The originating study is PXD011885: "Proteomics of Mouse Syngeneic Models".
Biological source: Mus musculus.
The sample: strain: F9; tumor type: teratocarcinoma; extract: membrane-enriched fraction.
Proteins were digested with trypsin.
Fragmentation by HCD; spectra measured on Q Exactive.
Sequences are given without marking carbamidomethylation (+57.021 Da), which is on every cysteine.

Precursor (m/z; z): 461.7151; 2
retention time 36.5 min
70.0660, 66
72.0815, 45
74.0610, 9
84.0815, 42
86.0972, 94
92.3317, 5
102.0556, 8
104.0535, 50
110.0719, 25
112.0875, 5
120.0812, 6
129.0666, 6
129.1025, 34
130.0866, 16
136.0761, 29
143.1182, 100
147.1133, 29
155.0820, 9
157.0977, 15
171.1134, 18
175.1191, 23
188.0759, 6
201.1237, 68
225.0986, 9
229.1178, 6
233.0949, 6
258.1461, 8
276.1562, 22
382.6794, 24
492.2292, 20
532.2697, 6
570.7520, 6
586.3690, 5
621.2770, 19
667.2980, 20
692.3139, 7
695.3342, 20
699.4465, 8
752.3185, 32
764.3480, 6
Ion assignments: y1 (147.1133), y2 (276.1562), y4 (492.2292), y5 (621.2770), y6 (752.3185), b2 (171.1134), y1-H2O (129.1025), y1-NH3 (130.0866), y2-H2O (258.1461), a2 (143.1182), immonium K-NH3 (84.0815), immonium L/I (86.0972), immonium E (102.0556), immonium M (104.0535)
Best candidate: GLMESEEK
Assignment confidence: confident, 99%
Monoisotopic mass: 921.4113 Da; Neutral mass: 921.416 Da